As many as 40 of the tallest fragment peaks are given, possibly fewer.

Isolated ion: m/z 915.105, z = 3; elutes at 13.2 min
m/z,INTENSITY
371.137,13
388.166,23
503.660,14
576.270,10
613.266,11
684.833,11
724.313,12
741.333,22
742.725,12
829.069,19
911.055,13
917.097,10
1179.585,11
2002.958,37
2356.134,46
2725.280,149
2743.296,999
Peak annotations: b3-NH3 371.137, b3 388.166, b5 613.266, y12 2+ 684.833, b6-NH3 724.313, b6 741.333, y18 2002.958, y21 2356.134, prec 2743.296
Candidates:
1) QMQPQQPSPQPQPIHSVDLSDEEK (prob. 60%)
Neutral mass: 2742.293 Da

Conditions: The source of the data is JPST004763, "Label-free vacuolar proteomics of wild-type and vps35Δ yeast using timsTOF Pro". The biological material was derived from Saccharomyces cerevisiae. Conditions of this sample: strain: BY4741; material: isolated vacuoles; genotype: vps35 deletion; time: stationary phase. Enzyme: trypsin. Analysis was carried out on timsTOF Pro.